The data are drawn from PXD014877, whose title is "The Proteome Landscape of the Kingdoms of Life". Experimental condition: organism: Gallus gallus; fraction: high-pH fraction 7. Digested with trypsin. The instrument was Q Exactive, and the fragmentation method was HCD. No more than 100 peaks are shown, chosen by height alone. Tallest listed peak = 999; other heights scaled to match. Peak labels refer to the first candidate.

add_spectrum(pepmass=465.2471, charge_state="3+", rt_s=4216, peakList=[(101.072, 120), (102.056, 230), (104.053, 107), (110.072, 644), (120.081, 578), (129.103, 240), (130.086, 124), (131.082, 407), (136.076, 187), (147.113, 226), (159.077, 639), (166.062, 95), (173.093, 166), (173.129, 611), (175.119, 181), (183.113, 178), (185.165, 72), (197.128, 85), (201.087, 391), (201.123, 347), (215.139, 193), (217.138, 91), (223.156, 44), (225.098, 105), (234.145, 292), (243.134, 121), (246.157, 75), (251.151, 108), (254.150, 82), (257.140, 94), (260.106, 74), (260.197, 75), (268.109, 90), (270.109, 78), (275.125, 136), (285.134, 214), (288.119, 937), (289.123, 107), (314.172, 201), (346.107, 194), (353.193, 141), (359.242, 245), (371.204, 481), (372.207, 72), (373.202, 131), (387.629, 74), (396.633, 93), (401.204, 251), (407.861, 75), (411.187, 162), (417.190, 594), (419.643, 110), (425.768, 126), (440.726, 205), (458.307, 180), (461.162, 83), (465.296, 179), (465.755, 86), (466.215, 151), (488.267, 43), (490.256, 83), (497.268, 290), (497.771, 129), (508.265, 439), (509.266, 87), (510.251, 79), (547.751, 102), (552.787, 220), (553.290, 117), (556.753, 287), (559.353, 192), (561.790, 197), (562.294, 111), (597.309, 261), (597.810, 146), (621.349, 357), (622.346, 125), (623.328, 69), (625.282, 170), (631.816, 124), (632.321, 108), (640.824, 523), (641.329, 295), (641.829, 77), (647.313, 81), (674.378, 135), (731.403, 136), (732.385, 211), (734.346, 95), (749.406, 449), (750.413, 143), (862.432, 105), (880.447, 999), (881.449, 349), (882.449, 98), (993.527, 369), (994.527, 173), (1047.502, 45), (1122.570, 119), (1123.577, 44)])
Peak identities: {"147.113": "y(1) +K", "234.145": "y(2) +S", "371.204": "y(3) +H", "508.265": "y(4) +H", "621.349": "y(5) +L", "749.406": "y(6) +Q", "880.447": "y(7) +M", "440.726": "y(7)++", "993.527": "y(8) +I", "497.268": "y(8)++", "1122.570": "y(9) +E", "561.790": "y(9)++", "597.309": "y(10)++ +A", "640.824": "y(11)++ +S", "201.123": "b(2) +IS", "401.204": "b(4) +AE", "129.103": "y(1)-H2O", "130.086": "y(1)-NH3", "353.193": "y(3)-H2O", "490.256": "y(4)-H2O", "731.403": "y(6)-H2O", "732.385": "y(6)-NH3", "862.432": "y(7)-H2O", "488.267": "y(8)-H2O++", "552.787": "y(9)-H2O++", "631.816": "y(11)-H2O++", "183.113": "b(2)-H2O", "254.150": "b(3)-H2O", "173.129": "a(2)", "131.082": "internal SA-CO", "159.077": "internal SA", "173.093": "internal AE-CO", "201.087": "internal AE", "215.139": "internal EI-CO", "223.156": "internal LH-CO", "225.098": "internal HS", "243.134": "internal EI", "251.151": "internal LH", "260.106": "internal MQ", "270.109": "internal SAE-H2O", "275.125": "internal HH", "288.119": "internal SAE", "314.172": "internal AEI", "510.251": "internal MQLH", "101.072": "imm. Q", "102.056": "imm. E", "104.053": "imm. M", "110.072": "imm. H", "289.123": "internal SAE 13C", "372.207": "y(3) 13C", "497.771": "y(8)++ 13C", "509.266": "y(4) 13C", "553.290": "y(9)-H2O++ 13C", "562.294": "y(9)++ 13C", "597.810": "y(10)++ 13C", "632.321": "y(11)-H2O++ 13C", "641.329": "y(11)++ 13C", "641.829": "y(11)++ 13C2", "750.413": "y(6) 13C", "881.449": "y(7) 13C", "882.449": "y(7) 13C2", "994.527": "y(8) 13C", "1123.577": "y(9) 13C"}
Proposed peptide: ISAEIMQLHHSK (0.99)
PTMs: none
Molecular formula: C60H100N18O18S
Monoisotopic mass: 1392.7184 Da
Mass error: +0.8 ppm
Explained intensity: 73%
Bonds covered: 11 of 11
Termini: one end was not made by the enzyme
Order not shown by the fragments: none